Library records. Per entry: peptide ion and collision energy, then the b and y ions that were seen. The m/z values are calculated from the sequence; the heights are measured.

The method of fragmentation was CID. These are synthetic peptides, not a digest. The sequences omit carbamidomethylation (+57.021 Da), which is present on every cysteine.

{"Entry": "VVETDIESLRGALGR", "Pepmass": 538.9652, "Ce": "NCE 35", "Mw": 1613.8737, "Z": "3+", "data": [[758.410, 6, "y14++"], [708.876, 100, "y13++"], [644.354, 14, "y12++"], [593.831, 4, "y11++"], [479.775, 2, "y9++"], [473.283, 2, "y5+"], [415.254, 2, "y8++"], [328.187, 1, "b3+"], [199.144, 6, "b2+"]]}

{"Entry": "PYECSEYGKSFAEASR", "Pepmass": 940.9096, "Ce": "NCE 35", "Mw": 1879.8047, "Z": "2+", "data": [[1706.700, 6, "b15+"], [1620.696, 17, "y14+"], [1619.668, 11, "b14+"], [1548.631, 20, "b13+"], [1491.653, 30, "y13+"], [1419.589, 10, "b12+"], [1348.551, 10, "b11+"], [1331.623, 46, "y12+"], [1244.591, 29, "y11+"], [1201.483, 9, "b10+"], [1115.548, 100, "y10+"], [1114.451, 31, "b9+"], [986.356, 4, "b8+"], [952.485, 79, "y9+"], [929.335, 13, "b7+"], [895.463, 39, "y8+"], [892.383, 39, "y15++"], [853.854, 2, "b15++"], [810.852, 56, "y14++"], [767.368, 90, "y7+"], [766.271, 21, "b6+"], [746.330, 33, "y13++"], [710.298, 3, "b12++"], [680.336, 22, "y6+"], [674.779, 1, "b11++"], [666.315, 8, "y12++"], [637.229, 5, "b5+"], [622.799, 5, "y11++"], [558.278, 1, "y10++"], [550.197, 9, "b4+"], [533.268, 10, "y5+"], [476.746, 3, "y9++"], [462.231, 11, "y4+"], [390.166, 21, "b3+"], [333.188, 17, "y3+"]]}

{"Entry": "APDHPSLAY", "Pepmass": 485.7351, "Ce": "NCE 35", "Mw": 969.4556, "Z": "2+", "data": [[802.373, 3, "y7+"], [789.389, 100, "b8+"], [718.352, 29, "b7+"], [687.346, 2, "y6+"], [605.268, 3, "b6+"], [550.287, 14, "y5+"], [453.234, 3, "y4+"], [450.217, 10, "y8++"], [421.183, 11, "b4+"], [395.198, 43, "b8++"], [366.202, 1, "y3+"], [359.680, 6, "b7++"], [253.118, 16, "y2+"], [182.081, 72, "y1+"]]}

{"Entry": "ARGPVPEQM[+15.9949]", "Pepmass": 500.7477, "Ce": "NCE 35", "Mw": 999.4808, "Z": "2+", "data": [[835.442, 9, "b8+"], [773.350, 4, "y7+"], [707.383, 5, "b7+"], [520.207, 87, "y4+"], [481.288, 100, "b5+"], [418.225, 1, "b8++"], [294.112, 3, "y2+"], [228.146, 2, "b2+"], [166.053, 3, "y1+"]]}

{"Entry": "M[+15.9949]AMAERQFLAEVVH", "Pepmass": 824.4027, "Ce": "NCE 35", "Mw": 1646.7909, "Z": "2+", "data": [[1492.729, 100, "b13+"], [1429.726, 14, "y12+"], [1393.660, 52, "b12+"], [1294.592, 24, "b11+"], [1165.549, 14, "b10+"], [1098.605, 3, "y9+"], [1094.512, 21, "b9+"], [981.428, 10, "b8+"], [814.446, 7, "y7+"], [706.301, 7, "b6+"], [697.334, 24, "b12++"], [667.377, 7, "y6+"], [647.800, 59, "b11++"], [583.278, 14, "b10++"], [554.293, 10, "y5+"], [547.760, 10, "b9++"], [483.256, 10, "y4+"], [354.214, 10, "y3+"], [255.145, 14, "y2+"]]}

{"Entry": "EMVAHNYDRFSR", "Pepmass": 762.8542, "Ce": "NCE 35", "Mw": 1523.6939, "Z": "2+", "data": [[1395.659, 4, "y11+"], [1350.590, 6, "b11+"], [1116.489, 4, "b9+"], [1094.513, 2, "y8+"], [960.388, 39, "b8+"], [957.454, 6, "y7+"], [845.361, 4, "b7+"], [843.411, 4, "y6+"], [698.333, 100, "y11++"], [682.298, 10, "b6+"], [680.347, 14, "y5+"], [675.798, 29, "b11++"], [632.813, 8, "y10++"], [583.279, 14, "y9++"], [568.255, 12, "b5+"], [565.320, 45, "y4+"], [558.748, 12, "b9++"], [547.760, 12, "y8++"], [480.698, 2, "b8++"], [479.230, 2, "y7++"], [431.196, 4, "b4+"], [409.219, 18, "y3+"], [360.159, 6, "b3+"], [341.652, 4, "b6++"], [262.151, 2, "y2+"]]}

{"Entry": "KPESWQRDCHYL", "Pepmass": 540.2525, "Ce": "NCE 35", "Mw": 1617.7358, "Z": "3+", "data": [[745.828, 100, "y11++"], [744.328, 11, "b11++"], [697.301, 13, "y10++"], [662.796, 53, "b10++"], [632.780, 6, "y9++"], [594.267, 3, "b9++"], [592.255, 5, "y4+"], [589.264, 1, "y8++"], [514.251, 6, "b8++"], [442.230, 12, "b4+"], [432.224, 1, "y3+"], [296.631, 2, "y4++"], [295.165, 11, "y2+"], [226.155, 2, "b2+"]]}

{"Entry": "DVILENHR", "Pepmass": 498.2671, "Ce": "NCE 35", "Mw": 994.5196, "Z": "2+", "data": [[821.415, 4, "b7+"], [781.432, 34, "y6+"], [668.347, 91, "y5+"], [570.313, 3, "b5+"], [555.263, 65, "y4+"], [441.271, 22, "b4+"], [426.221, 23, "y3+"], [391.219, 100, "y6++"], [334.677, 16, "y5++"], [328.187, 26, "b3+"], [312.178, 5, "y2+"], [215.103, 29, "b2+"], [175.119, 3, "y1+"]]}

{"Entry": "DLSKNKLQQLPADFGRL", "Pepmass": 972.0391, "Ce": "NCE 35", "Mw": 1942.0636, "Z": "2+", "data": [[1598.854, 4, "b14+"], [1499.833, 14, "y13+"], [1451.785, 43, "b13+"], [1385.790, 11, "y12+"], [1336.758, 9, "b12+"], [1265.721, 2, "b11+"], [1257.695, 34, "y11+"], [1168.668, 53, "b10+"], [1144.611, 29, "y10+"], [1055.584, 14, "b9+"], [1016.552, 21, "y9+"], [927.526, 13, "b8+"], [914.526, 88, "y16++"], [906.492, 65, "b16++"], [888.494, 34, "y8+"], [857.984, 32, "y15++"], [828.441, 1, "b15++"], [814.468, 15, "y14++"], [799.467, 11, "b7+"], [775.410, 100, "y7+"], [750.420, 11, "y13++"], [726.396, 3, "b13++"], [693.399, 4, "y12++"], [686.383, 8, "b6+"], [678.357, 3, "y6+"], [668.883, 4, "b12++"], [633.364, 1, "b11++"], [629.351, 1, "y11++"], [607.320, 7, "y5+"], [584.838, 1, "b10++"], [572.809, 2, "y10++"], [558.288, 5, "b5+"], [528.296, 2, "b9++"], [492.293, 72, "y4+"], [444.751, 1, "y8++"], [444.245, 2, "b4+"], [345.224, 3, "y3+"]]}

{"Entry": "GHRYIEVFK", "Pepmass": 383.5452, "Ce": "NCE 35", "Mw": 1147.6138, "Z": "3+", "data": [[855.447, 18, "b7+"], [798.440, 4, "y6+"], [756.379, 12, "b6+"], [635.376, 6, "y5+"], [627.336, 6, "b5+"], [546.303, 8, "y8++"], [522.292, 47, "y4+"], [514.252, 12, "b4+"], [501.761, 57, "b8++"], [477.774, 73, "y7++"], [428.227, 100, "b7++"], [399.723, 4, "y6++"], [393.250, 18, "y3+"], [351.189, 16, "b3+"], [318.192, 4, "y5++"], [314.172, 47, "b5++"], [294.181, 12, "y2+"], [257.630, 14, "b4++"], [195.088, 16, "b2+"], [176.098, 4, "b3++"], [147.594, 6, "y2++"], [147.113, 14, "y1+"]]}